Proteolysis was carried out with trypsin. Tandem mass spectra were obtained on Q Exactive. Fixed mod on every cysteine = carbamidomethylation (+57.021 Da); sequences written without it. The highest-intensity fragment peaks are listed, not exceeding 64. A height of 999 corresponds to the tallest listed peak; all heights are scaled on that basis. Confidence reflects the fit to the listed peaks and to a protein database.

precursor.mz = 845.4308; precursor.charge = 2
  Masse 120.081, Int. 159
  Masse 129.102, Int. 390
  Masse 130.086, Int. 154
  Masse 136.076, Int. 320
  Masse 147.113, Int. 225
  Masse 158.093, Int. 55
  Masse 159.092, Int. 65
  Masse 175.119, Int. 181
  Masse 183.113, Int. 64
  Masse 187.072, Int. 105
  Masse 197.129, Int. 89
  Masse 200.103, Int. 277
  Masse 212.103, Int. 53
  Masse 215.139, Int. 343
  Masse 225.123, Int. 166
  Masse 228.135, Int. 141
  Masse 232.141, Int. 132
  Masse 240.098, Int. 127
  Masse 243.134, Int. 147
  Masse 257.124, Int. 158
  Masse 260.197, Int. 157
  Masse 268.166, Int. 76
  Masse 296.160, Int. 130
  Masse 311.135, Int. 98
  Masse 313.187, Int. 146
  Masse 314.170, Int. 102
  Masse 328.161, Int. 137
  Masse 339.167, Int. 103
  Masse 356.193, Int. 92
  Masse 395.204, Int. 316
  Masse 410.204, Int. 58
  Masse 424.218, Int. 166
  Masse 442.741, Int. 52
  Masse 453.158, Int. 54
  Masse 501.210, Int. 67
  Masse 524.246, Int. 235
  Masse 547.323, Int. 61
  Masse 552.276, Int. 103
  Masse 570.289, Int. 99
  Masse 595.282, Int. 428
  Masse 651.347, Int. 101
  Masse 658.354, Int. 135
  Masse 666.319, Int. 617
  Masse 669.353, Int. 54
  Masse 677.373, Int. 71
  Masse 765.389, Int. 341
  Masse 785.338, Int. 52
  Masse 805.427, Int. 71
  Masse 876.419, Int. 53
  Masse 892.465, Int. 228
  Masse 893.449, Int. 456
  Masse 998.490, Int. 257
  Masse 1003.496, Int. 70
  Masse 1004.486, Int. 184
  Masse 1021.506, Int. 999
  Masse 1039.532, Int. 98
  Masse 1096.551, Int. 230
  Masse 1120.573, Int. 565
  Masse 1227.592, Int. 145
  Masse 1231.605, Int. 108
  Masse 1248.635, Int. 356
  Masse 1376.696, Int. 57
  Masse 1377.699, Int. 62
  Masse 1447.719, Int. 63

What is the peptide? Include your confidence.
1. ELAQQVQQVAAEYGR | near certain, 99%

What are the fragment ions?
136.076: imm(Y), 158.093: y1-NH3, 175.119: y1, 200.103: internal AQ, 215.139: a2, 225.123: b2-H2O, 228.135: internal QV, 232.141: y2, 243.134: b2, 257.124: internal QQ, 296.160: b3-H2O, 313.187: internal LAQ, 314.170: b3, 328.161: internal AQQ, 356.193: internal QQV, 395.204: y3, 424.218: b4-H2O, 524.246: y4, 552.276: b5-H2O, 570.289: b5, 595.282: y5, 651.347: b6-H2O, 666.319: y6, 669.353: b6, 765.389: y7, 876.419: y8-NH3, 893.449: y8, 1003.496: y9-H2O, 1004.486: y9-NH3, 1021.506: y9, 1120.573: y10, 1231.605: y11-NH3, 1248.635: y11, 1376.696: y12, 1377.699: y12 isotope, 1447.719: y13
Probably mixed in: GGYNAMGFSQGGQFLR/2 at m/z 845.39, with 677.373: y6, 805.427: y7, 892.465: y8, 1039.532: y9, 1096.551: y10, 1227.592: y11